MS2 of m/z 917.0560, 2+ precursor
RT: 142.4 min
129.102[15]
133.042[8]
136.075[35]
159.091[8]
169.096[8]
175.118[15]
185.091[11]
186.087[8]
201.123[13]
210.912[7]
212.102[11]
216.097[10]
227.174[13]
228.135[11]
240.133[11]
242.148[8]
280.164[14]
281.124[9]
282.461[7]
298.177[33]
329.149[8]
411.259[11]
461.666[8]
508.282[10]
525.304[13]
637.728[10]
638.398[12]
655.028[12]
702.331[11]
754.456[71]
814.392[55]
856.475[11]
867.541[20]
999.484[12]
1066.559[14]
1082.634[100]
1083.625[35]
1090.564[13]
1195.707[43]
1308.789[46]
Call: INPSLLISQLPLLQQR, fairly confident
Molecular formula: C83H145N23O23
Error: +5.0 ppm
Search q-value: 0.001
Protein's organism: Mytilus edulis
Neutral mass: 1832.097 Da
Fragment ions:
y1: 175.12
y6: 754.46
y7: 867.54
y9: 1082.63
y10: 1195.71
y11: 1308.79
b2: 228.14
b5: 525.30
b6: 638.40
b5-NH3: 508.28
int. PS: 185.09
int. SL: 201.12
int. NP: 212.10
int. SQ: 216.10
int. LL: 227.17
int. QL: 242.15
int. PSL-H2O: 280.16
int. PSL: 298.18
int. PSLL: 411.26

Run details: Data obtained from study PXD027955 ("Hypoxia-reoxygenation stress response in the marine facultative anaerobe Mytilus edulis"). Origin (species): Mytilus edulis. The study tests how isolated mitochondria of the blue mussel respond to acute hypoxia-reoxygenation stress (10 min anoxia then 15 min reoxygenation) compared with normoxic controls. Enriched mitochondrial phosphoproteins were analysed by label-free LC-MS/MS in five biological replicates per condition. Recorded for this sample: material: digestive gland mitochondria; extract: phosphoprotein enrichment; treatment: normoxic control. The peptides come from proteins digested with trypsin. The measurements were made on Q Exactive.